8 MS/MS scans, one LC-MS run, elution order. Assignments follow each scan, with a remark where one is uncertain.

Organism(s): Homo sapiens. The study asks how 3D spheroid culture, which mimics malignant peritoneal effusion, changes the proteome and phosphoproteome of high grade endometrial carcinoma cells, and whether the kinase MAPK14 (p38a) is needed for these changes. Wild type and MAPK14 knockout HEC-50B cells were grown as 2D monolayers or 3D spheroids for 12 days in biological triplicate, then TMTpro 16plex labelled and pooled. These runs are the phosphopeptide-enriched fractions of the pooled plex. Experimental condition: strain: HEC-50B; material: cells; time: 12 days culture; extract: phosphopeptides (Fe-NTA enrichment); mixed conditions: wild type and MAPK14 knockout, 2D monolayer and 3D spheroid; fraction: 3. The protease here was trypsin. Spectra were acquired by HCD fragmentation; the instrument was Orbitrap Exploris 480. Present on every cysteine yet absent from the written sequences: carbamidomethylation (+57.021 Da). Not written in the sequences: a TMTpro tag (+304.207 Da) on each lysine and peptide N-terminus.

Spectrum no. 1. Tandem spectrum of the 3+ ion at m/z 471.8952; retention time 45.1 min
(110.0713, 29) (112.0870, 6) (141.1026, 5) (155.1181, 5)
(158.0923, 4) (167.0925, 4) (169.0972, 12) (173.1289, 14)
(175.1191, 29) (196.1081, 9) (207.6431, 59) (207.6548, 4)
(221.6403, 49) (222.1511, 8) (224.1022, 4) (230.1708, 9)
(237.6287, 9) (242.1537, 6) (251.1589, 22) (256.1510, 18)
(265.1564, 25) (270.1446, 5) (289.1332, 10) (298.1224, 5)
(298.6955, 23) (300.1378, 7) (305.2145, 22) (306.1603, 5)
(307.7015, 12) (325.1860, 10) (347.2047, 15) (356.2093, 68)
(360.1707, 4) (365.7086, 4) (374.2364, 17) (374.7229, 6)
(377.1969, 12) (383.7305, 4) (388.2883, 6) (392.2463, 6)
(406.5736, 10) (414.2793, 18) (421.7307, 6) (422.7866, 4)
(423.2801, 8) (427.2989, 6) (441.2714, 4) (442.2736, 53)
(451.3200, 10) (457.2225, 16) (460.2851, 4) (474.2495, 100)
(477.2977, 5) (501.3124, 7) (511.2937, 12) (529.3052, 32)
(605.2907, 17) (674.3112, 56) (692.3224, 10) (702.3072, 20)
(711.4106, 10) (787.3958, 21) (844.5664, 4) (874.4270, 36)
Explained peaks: [(175.1191, "y1 +R"), (306.1603, "y2 +M"), (377.1969, "y3 +A"), (474.2495, "y4 +P"), (237.6287, "y4(2+)"), (605.2907, "y5 +M"), (442.2736, "b1 +H"), (221.6403, "b1(2+)"), (529.3052, "b2 +S"), (265.1564, "b2(2+)"), (158.0923, "y1-NH3"), (289.1332, "y2-NH3"), (360.1707, "y3-NH3"), (457.2225, "y4-NH3"), (674.3112, "y6-H3PO4"), (787.3958, "y7-H3PO4"), (874.4270, "y8-H3PO4"), (511.2937, "b2-H2O"), (256.1510, "b2-H2O(2+)"), (711.4106, "b4-H3PO4"), (356.2093, "b4-H3PO4(2+)"), (421.7307, "b5-H3PO4(2+)"), (414.2793, "a1"), (501.3124, "a2"), (141.1026, "internal-PA-CO"), (169.0972, "internal-PA"), (300.1378, "internal-MPA"), (110.0713, "imm H"), (112.0870, "imm R-NH3"), (305.2145, "intact tag")]
Putative peptide: HSIS[Phospho]MPAMR
P(correct): 99%
Lower-ranked matches: none
PTMs: phosphorylation on S4 | Calculated mass: 1412.6630 Da | Measured neutral mass: 1412.664 Da | Residues whose order the peaks leave open: I3-S4

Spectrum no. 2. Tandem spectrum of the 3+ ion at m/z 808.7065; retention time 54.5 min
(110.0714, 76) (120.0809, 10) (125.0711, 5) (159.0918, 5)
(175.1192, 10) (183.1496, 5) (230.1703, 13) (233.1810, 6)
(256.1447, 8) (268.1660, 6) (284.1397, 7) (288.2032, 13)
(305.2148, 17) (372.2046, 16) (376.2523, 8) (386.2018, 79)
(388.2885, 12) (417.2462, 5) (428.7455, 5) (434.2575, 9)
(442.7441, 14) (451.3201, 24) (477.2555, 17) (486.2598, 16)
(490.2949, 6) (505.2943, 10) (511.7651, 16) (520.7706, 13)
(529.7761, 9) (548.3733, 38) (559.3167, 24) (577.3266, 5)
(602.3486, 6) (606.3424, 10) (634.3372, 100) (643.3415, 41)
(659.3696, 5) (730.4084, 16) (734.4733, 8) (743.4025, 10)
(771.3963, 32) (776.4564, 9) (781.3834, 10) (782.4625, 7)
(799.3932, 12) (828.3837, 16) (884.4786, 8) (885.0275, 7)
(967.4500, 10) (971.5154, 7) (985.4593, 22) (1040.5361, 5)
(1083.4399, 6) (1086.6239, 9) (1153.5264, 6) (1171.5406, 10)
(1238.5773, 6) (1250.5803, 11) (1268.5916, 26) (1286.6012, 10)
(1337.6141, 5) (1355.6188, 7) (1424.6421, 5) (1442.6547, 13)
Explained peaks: [(175.1192, "y1 +R"), (288.2032, "y2 +L"), (417.2462, "y3 +E"), (643.3415, "y5 +PE"), (1083.4399, "y9"), (434.2575, "b1 +E"), (505.2943, "b2 +A"), (634.3372, "b3 +E"), (771.3963, "b4 +H"), (386.2018, "b4(2+)"), (884.4786, "b5 +L"), (442.7441, "b5(2+)"), (971.5154, "b6 +S"), (486.2598, "b6(2+)"), (529.7761, "b7(2+) +S"), (799.3932, "y7-H3PO4"), (985.4593, "y9-H3PO4"), (1171.5406, "y10-H3PO4"), (1268.5916, "y11-H3PO4"), (1355.6188, "y12-H3PO4"), (1442.6547, "y13-H3PO4"), (477.2555, "b6-H2O(2+)"), (1040.5361, "b7-H2O"), (520.7706, "b7-H2O(2+)"), (606.3424, "a3"), (743.4025, "a4"), (256.1447, "internal-PW-CO"), (284.1397, "internal-PW"), (110.0714, "imm H"), (159.0918, "imm W"), (305.2148, "intact tag")]
Putative peptide: EAEHLSSPWGESS[Phospho]PEELR
P(correct): 85%
Lower-ranked matches: EAEHLSSPWGES[Phospho]SPEELR (15%)
The peaks do not settle the modification site.
PTMs: phosphorylation on S13 | Calculated mass: 2423.0967 Da | Protein: GATOR2 complex protein WDR59 (WDR59, Q6PJI9) | Taxon: Homo sapiens | Measured neutral mass: 2423.098 Da | Residues whose order the peaks leave open: P8-W9, G10-S13, P14-E15

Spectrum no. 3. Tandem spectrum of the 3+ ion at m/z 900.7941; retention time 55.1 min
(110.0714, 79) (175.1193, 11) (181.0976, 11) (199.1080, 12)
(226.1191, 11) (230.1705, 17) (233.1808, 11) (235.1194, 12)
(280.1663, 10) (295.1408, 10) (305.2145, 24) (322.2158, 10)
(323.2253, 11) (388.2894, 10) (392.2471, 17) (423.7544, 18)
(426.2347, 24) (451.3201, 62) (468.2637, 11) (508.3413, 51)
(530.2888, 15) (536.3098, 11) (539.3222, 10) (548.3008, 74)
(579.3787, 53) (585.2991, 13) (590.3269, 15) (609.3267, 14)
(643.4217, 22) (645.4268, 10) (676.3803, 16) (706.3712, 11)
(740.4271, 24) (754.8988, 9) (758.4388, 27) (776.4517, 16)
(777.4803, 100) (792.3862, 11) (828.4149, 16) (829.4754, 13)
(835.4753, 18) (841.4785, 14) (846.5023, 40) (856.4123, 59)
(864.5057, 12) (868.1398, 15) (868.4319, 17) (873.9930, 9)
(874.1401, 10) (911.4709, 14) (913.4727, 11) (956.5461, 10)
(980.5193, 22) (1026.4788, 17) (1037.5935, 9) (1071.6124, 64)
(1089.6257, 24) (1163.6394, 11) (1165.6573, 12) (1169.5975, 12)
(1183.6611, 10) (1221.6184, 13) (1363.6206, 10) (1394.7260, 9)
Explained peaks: [(451.3201, "y1 +K"), (508.3413, "y2 +G"), (579.3787, "y3 +A"), (777.4803, "y5 +PT"), (1169.5975, "y8 +PQS[Phospho]"), (585.2991, "y8(2+)"), (392.2471, "b1 +S"), (856.4123, "b5"), (1394.7260, "b10"), (846.5023, "y6-H3PO4"), (423.7544, "y6-H3PO4(2+)"), (1071.6124, "y8-H3PO4"), (536.3098, "y8-H3PO4(2+)"), (873.9930, "y14-H3PO4(2+)"), (548.3008, "b3-H3PO4"), (758.4388, "b5-H3PO4"), (956.5461, "b7-H3PO4"), (1183.6611, "b9-H3PO4"), (828.4149, "a5"), (868.1398, "prec-H3PO4(3+)"), (181.0976, "internal-PT-H2O"), (199.1080, "internal-PT"), (226.1191, "internal-PQ"), (235.1194, "internal-HP"), (426.2347, "internal-PTVQ"), (539.3222, "internal-PTVQL"), (676.3803, "internal-PTVQLH"), (110.0714, "imm H"), (305.2145, "intact tag")]
Putative peptide: SSS[Phospho]PLPTVQLHPQS[Phospho]PTAGK
P(correct): 85%
Lower-ranked matches: SS[Phospho]SPLPTVQLHPQS[Phospho]PTAGK (10%)
The peaks do not settle the modification site.
PTMs: phosphorylation on S3 and phosphorylation on S14 | Calculated mass: 2699.3582 Da | Protein: Protocadherin-7 (PCDH7, O60245) | Taxon: Homo sapiens | Measured neutral mass: 2699.360 Da | Residues whose order the peaks leave open: S2-L5, P6-L10, P12-S14, P15-T16

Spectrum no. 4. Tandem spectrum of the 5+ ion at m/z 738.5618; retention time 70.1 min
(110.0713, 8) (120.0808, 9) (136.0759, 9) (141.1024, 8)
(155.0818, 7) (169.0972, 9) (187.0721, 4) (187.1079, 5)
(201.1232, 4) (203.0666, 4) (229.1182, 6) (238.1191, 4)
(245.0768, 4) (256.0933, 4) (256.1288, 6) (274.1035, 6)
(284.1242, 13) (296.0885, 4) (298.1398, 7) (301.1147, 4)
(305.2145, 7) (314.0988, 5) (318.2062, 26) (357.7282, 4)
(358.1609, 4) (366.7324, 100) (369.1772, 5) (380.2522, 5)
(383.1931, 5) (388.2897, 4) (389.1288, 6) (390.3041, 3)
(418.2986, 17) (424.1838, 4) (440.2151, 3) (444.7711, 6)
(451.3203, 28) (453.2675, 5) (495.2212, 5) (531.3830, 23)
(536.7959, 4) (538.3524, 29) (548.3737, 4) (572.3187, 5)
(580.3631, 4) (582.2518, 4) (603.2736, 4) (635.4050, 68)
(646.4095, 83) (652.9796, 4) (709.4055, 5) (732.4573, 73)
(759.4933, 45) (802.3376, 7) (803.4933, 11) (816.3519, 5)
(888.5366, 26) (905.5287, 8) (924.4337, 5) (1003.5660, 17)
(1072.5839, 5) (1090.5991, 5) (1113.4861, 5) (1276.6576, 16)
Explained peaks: [(451.3203, "y1 +K"), (538.3524, "y2 +S"), (635.4050, "y3 +P"), (318.2062, "y3(2+)"), (732.4573, "y4 +P"), (366.7324, "y4(2+)"), (803.4933, "y5 +A"), (418.2986, "b1 +L"), (531.3830, "b2 +I"), (646.4095, "b3 +D"), (759.4933, "b4 +L"), (888.5366, "b5 +E"), (1003.5660, "b6 +D"), (1090.5991, "b7 +S"), (1276.6576, "b9 +AD"), (357.7282, "y4-H2O(2+)"), (1072.5839, "b7-H2O"), (390.3041, "a1"), (141.1024, "internal-PA-CO"), (155.0818, "internal-PG"), (169.0972, "internal-PA"), (187.0721, "internal-AD"), (201.1232, "internal-ID-CO"), (203.0666, "internal-DS"), (229.1182, "internal-ID"), (245.0768, "internal-ED"), (256.0933, "internal-DSA-H2O"), (274.1035, "internal-DSA"), (284.1242, "internal-PGE"), (298.1398, "internal-PAE"), (301.1147, "internal-GDQ"), (358.1609, "internal-DLE"), (369.1772, "internal-PAEA"), (383.1931, "internal-PGEV"), (389.1288, "internal-DSAD"), (440.2151, "internal-PGEVG"), (603.2736, "internal-PGEVGY"), (136.0759, "imm Y"), (305.2145, "intact tag")]
Putative peptide: LIDLEDSADVGDQPGEVGYSGS[Phospho]PAEAPPSK
P(correct): 65%
Lower-ranked matches: LIDLEDSADVGDQPGEVGYS[Phospho]GSPAEAPPSK (15%); LIDLEDSADVGDQPGEVGY[Phospho]SGSPAEAPPSK (5%)
The peaks do not settle the modification site.
Protein: RalBP1-associated Eps domain-containing protein 1 (REPS1, Q96D71) | Taxon: Homo sapiens | Measured neutral mass: 3687.773 Da

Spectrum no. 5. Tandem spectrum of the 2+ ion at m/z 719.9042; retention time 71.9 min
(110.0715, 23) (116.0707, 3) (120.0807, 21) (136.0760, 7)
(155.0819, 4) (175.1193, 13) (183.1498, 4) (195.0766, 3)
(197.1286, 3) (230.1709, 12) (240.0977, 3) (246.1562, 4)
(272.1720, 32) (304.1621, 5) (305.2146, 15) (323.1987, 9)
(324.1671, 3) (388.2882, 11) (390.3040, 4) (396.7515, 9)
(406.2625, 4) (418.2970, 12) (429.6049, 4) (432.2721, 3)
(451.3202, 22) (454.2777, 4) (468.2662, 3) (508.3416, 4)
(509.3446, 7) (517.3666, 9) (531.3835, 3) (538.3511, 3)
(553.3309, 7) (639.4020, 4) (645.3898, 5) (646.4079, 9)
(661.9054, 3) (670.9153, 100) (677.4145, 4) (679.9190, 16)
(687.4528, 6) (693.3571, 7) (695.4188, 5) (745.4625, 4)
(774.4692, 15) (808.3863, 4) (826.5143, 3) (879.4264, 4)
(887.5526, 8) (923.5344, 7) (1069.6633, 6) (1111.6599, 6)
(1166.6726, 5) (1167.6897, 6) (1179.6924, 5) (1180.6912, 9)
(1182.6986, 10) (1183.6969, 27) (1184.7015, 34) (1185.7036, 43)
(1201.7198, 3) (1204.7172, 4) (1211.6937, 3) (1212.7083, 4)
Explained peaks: [(175.1193, "y1 +R"), (272.1720, "y2 +P"), (418.2970, "b1 +L"), (517.3666, "b2 +V"), (646.4079, "b3 +E"), (774.4692, "b4 +Q"), (887.5526, "b5 +L"), (454.2777, "y4-H3PO4"), (324.1671, "y5-H2O(2+)"), (695.4188, "y6-H3PO4"), (923.5344, "y8-H3PO4"), (1069.6633, "b7-H3PO4"), (390.3040, "a1"), (670.9153, "prec-H3PO4(2+)"), (305.2146, "intact tag")]
Putative peptide: LVEQLLS[Phospho]PR
P(correct): 99%
Lower-ranked matches: none
PTMs: phosphorylation on S7 | Calculated mass: 1437.7917 Da | Protein: Isoform 2 of Septin-5 (SEPTIN5, Q99719-2) | Taxon: Homo sapiens | Measured neutral mass: 1437.794 Da | Residues whose order the peaks leave open: L6-S7

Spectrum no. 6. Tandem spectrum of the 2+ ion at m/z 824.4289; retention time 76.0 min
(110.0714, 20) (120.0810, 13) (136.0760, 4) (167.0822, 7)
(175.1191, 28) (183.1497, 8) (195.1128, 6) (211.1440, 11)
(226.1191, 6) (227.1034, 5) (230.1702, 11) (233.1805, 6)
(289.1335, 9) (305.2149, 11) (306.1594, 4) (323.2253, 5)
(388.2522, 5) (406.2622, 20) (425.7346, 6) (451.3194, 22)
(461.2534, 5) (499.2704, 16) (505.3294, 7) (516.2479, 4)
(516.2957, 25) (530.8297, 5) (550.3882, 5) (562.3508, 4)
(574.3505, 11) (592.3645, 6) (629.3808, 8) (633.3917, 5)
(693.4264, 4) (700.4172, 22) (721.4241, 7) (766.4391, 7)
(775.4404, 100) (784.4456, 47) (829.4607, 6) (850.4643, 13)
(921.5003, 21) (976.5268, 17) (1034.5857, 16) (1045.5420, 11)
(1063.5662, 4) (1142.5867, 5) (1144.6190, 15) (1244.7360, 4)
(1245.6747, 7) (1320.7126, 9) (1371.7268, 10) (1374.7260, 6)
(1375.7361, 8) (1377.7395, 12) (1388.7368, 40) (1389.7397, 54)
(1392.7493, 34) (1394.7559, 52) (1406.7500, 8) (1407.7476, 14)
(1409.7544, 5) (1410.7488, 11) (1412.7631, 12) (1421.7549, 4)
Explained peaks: [(175.1191, "y1 +R"), (306.1594, "y2 +M"), (516.2957, "y4 +PI"), (629.3808, "y5 +L"), (700.4172, "y6 +A"), (829.4607, "y7 +E"), (976.5268, "y8 +F"), (406.2622, "b1 +T"), (505.3294, "b2 +V"), (289.1335, "y2-NH3"), (499.2704, "y4-NH3"), (1045.5420, "y9-H3PO4"), (1144.6190, "y10-H3PO4"), (574.3505, "b3-H3PO4"), (721.4241, "b4-H3PO4"), (850.4643, "b5-H3PO4"), (921.5003, "b6-H3PO4"), (1034.5857, "b7-H3PO4"), (775.4404, "prec-H3PO4(2+)"), (183.1497, "internal-LP-CO"), (211.1440, "internal-LP"), (120.0810, "imm F"), (305.2149, "intact tag")]
Putative peptide: TVS[Phospho]FEALPIMR
P(correct): 99%
Lower-ranked matches: none
PTMs: phosphorylation on S3 | Calculated mass: 1646.8428 Da | Protein: Serine/threonine-protein phosphatase 6 regulatory ankyrin repeat subunit A (ANKRD28, O15084) | Taxon: Homo sapiens | Measured neutral mass: 1646.843 Da | Residues whose order the peaks leave open: P8-I9

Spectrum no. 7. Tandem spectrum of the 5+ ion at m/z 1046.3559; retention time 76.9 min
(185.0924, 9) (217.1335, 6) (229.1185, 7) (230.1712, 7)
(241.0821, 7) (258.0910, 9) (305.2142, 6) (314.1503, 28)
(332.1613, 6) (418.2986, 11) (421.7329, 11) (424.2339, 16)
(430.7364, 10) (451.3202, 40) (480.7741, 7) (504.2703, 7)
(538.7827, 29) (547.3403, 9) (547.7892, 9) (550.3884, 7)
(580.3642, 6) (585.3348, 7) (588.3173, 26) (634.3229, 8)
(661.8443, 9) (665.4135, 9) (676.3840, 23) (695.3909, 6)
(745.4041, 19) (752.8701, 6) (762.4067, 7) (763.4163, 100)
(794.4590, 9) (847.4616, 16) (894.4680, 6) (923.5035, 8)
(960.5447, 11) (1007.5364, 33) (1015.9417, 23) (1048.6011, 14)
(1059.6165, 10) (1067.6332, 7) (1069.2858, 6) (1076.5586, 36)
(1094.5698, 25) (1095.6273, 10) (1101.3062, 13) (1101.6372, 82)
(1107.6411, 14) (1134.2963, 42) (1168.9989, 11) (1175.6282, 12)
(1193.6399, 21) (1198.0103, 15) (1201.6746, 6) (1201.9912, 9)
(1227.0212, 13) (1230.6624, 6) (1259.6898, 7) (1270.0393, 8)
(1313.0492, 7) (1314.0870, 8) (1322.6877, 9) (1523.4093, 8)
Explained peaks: [(451.3202, "y1 +K"), (634.3229, "y8(2+)"), (1048.6011, "y23(3+)"), (1134.2963, "y25(3+) +PC"), (1230.6624, "y28(3+) +STT"), (1259.6898, "y29(3+) +S"), (418.2986, "b1 +I"), (547.3403, "b2 +E"), (676.3840, "b3 +E"), (763.4163, "b4 +S"), (1007.5364, "b6 +PF"), (1094.5698, "b7 +S"), (1193.6399, "b8 +V"), (1322.6877, "b9 +E"), (585.3348, "y8-H3PO4(2+)"), (1523.4093, "y23-H3PO4(2+)"), (745.4041, "b4-H2O"), (1076.5586, "b7-H2O"), (1175.6282, "b8-H2O"), (185.0924, "internal-SP"), (229.1185, "internal-VE"), (258.0910, "internal-PC"), (314.1503, "internal-SPF-H2O"), (332.1613, "internal-SPF"), (305.2142, "intact tag")]
Putative peptide: IEESPFSVEESSTTPCPLLTGGRPLPTLEVKPPDRPSS[Phospho]K
P(correct): 60%
Lower-ranked matches: IEESPFSVEESSTTPCPLLTGGRPLPTLEVKPPDRPS[Phospho]SK (25%)
The peaks do not settle the modification site.
Protein: Splicing factor, suppressor of white-apricot homolog (SFSWAP, Q12872) | Taxon: Homo sapiens | Measured neutral mass: 5226.743 Da

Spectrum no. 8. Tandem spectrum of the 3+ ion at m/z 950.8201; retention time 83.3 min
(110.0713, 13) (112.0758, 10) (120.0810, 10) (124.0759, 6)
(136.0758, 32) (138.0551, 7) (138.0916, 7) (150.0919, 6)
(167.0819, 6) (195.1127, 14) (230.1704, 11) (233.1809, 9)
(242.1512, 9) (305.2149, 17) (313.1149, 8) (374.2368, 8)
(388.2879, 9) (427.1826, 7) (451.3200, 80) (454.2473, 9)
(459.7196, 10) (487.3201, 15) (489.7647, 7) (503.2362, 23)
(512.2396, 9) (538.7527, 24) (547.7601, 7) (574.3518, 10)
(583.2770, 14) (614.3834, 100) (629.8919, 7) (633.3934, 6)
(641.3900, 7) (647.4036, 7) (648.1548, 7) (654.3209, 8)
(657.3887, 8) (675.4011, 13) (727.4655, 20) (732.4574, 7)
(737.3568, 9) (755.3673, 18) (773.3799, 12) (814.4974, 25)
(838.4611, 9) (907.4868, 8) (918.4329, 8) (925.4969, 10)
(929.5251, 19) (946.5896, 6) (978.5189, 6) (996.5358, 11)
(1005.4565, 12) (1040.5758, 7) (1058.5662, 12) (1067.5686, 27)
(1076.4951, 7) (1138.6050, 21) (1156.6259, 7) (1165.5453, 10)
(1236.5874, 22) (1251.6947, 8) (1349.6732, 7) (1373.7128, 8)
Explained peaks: [(451.3200, "y1 +K"), (614.3834, "y2 +Y"), (727.4655, "y3 +L"), (814.4974, "y4 +S"), (929.5251, "y5 +D"), (1058.5662, "y6 +E"), (1373.7128, "y9 +SDL"), (773.3799, "b4"), (1165.5453, "b8"), (1236.5874, "b9 +A"), (1349.6732, "b10 +L"), (487.3201, "b2-H3PO4"), (574.3518, "b3-H3PO4"), (654.3209, "b3-H2O"), (675.4011, "b4-H3PO4"), (755.3673, "b4-H2O"), (838.4611, "b5-H3PO4"), (918.4329, "b5-H2O"), (925.4969, "b6-H3PO4"), (1005.4565, "b6-H2O"), (996.5358, "b7-H3PO4"), (1076.4951, "b7-H2O"), (1067.5686, "b8-H3PO4"), (1138.6050, "b9-H3PO4"), (1251.6947, "b10-H3PO4"), (242.1512, "internal-LQ"), (136.0758, "imm Y"), (305.2149, "intact tag")]
Putative peptide: S[Phospho]LSTYSAAALQSDLEDSLYK
P(correct): 98%
Lower-ranked matches: none
PTMs: phosphorylation on S1 | Calculated mass: 2849.4233 Da | Protein: SRC kinase signaling inhibitor 1 (SRCIN1, Q9C0H9) | Taxon: Homo sapiens | Measured neutral mass: 2849.438 Da | Residues whose order the peaks leave open: S1-T4, Y5-A8, S12-L14